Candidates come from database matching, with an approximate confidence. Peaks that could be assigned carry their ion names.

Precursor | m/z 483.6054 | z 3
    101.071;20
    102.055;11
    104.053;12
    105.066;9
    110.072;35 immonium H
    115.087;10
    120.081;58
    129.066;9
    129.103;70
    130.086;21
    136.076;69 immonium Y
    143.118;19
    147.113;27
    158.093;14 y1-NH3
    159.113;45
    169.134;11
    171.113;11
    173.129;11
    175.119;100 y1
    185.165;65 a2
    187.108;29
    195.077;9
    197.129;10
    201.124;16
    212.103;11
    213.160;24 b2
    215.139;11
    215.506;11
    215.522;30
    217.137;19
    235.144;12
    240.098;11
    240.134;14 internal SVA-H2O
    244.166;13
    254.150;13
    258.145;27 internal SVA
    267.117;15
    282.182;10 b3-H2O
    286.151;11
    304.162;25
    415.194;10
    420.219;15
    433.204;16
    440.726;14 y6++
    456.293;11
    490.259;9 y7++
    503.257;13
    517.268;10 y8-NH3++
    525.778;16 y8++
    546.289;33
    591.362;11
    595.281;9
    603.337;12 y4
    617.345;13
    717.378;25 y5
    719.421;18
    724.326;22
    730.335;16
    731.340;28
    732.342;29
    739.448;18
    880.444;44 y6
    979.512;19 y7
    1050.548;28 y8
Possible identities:
- VLSVAVYNHYKR, 99%
Formula: C67H105N19O17
Monoisotopic mass: 1447.7936 Da
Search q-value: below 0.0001
Observed mass: 1447.794 Da

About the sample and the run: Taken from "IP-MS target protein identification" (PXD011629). Recorded for this sample: material: SDS-PAGE gel band of immunoprecipitate; treatment: immunoprecipitation with monoclonal antibody; extract: antibody pull-down, in-gel digest. The sample was digested using trypsin. MS/MS fragmentation: HCD.